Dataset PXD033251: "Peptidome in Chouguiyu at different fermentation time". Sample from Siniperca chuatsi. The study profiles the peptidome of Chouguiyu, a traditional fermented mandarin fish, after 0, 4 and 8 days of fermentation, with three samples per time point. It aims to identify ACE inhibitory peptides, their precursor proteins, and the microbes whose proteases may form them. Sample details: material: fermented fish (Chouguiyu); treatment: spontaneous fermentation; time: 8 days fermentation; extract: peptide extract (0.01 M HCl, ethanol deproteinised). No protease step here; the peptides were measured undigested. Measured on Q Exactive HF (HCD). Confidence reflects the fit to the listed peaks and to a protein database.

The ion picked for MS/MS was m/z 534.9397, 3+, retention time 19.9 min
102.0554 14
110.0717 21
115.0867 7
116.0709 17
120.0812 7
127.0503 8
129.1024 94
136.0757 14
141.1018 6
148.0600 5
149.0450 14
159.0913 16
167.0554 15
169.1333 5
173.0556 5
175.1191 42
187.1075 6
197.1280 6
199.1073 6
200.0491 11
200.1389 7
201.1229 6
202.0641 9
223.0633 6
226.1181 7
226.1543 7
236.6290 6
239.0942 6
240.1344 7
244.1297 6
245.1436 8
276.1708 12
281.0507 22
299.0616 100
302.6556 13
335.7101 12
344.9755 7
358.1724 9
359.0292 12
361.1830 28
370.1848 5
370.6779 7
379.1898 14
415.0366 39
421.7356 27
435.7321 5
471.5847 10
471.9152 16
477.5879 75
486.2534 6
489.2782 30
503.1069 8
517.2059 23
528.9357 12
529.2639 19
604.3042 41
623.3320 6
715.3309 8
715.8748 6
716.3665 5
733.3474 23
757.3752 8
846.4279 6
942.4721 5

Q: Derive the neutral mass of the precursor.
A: The value is 1601.797 Da, the product of (m/z − 1.00728) and 3.

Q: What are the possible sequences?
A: GDWRKNIEDKADR
Estimated confidence: confident

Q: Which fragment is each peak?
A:
102.0554	immonium E
159.0913	immonium W
173.0556	b2
175.1191	y1
236.6290	y4-NH3^2
245.1436	y4^2
302.6556	y5^2
358.1724	y6-H2O^2
361.1830	y3
370.1848	b6-H2O^2
370.6779	b6-NH3^2
379.1898	b6^2
435.7321	b7^2
477.5879	y11^3
486.2534	IEDK internal
489.2782	y4
528.9357	p-H2O^3
529.2639	p-NH3^3
604.3042	y5
715.3309	y6-H2O
715.8748	y11^2
733.3474	y6
757.3752	b6
846.4279	y7
942.4721	y8-H2O